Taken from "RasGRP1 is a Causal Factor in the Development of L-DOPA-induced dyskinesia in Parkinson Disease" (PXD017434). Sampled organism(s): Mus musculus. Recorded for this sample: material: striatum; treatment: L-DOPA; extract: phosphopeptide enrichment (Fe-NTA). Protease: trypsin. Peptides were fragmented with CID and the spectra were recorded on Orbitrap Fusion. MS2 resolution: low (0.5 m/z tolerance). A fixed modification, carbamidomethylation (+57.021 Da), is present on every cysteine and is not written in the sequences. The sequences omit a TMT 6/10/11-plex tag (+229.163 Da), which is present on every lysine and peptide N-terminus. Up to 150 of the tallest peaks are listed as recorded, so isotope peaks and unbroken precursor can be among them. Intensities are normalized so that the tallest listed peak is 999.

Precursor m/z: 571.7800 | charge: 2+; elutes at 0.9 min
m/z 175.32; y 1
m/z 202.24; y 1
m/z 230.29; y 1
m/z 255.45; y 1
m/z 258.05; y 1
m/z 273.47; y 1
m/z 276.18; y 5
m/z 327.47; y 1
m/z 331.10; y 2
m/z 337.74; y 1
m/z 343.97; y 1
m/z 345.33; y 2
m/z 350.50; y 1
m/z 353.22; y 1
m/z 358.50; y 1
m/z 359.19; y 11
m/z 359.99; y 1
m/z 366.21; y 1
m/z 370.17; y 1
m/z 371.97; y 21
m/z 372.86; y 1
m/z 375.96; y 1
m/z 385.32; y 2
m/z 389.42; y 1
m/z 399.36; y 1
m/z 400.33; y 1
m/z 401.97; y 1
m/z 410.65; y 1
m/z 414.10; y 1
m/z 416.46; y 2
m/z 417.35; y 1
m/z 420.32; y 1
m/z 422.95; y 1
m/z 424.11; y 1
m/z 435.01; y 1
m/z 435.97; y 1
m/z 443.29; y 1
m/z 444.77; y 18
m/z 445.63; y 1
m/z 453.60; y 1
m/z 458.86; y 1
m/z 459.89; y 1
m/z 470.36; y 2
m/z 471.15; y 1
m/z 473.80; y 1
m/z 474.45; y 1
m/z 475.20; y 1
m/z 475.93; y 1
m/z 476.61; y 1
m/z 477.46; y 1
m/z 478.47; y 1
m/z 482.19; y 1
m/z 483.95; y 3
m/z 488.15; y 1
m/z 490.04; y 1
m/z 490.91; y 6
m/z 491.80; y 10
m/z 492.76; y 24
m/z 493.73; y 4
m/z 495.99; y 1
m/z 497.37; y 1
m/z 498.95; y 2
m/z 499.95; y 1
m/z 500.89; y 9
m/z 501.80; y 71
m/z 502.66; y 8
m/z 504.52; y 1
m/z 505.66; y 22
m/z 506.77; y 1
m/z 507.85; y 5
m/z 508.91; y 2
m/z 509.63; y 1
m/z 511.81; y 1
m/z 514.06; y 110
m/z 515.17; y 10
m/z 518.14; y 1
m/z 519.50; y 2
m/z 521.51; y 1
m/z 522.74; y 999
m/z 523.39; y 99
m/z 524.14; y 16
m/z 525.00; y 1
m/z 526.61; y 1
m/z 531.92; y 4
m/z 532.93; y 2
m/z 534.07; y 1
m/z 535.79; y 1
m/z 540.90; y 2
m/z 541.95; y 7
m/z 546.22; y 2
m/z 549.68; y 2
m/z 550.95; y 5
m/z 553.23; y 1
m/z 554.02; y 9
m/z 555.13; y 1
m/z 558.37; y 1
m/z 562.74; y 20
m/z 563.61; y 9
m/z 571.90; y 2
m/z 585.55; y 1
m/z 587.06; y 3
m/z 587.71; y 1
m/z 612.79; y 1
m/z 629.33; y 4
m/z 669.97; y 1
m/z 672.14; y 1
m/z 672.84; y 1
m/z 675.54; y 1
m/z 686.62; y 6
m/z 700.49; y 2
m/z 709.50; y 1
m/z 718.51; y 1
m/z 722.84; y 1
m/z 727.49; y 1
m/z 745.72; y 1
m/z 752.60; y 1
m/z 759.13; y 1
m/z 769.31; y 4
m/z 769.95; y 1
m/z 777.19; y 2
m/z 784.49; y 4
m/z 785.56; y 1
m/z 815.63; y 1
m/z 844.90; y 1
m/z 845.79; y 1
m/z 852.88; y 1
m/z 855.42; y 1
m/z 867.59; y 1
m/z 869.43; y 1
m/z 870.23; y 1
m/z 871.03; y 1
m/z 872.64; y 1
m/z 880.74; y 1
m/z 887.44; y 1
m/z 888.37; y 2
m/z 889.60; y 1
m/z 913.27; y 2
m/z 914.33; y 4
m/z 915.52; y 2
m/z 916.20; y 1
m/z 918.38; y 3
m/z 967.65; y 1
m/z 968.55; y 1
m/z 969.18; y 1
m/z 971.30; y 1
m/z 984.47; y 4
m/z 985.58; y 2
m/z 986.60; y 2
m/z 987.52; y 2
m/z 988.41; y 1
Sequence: EGGRAS(+79.97)TR
P(correct): 0.55
Lower-ranked matches: EGGRAST(+79.97)R, probability 0.35
The peaks do not settle the modification site.
Source protein: Arf-GAP with GTPase, ANK repeat and PH domain-containing protein 2 (Agap2, Q3UHD9) | Location: 327-334 | Organism: Mus musculus
Fragment assignments (best match): 514.06 (y4); 515.17 (y4+i); 522.74 (prec-H3PO4^2); 562.74 (prec-H2O^2)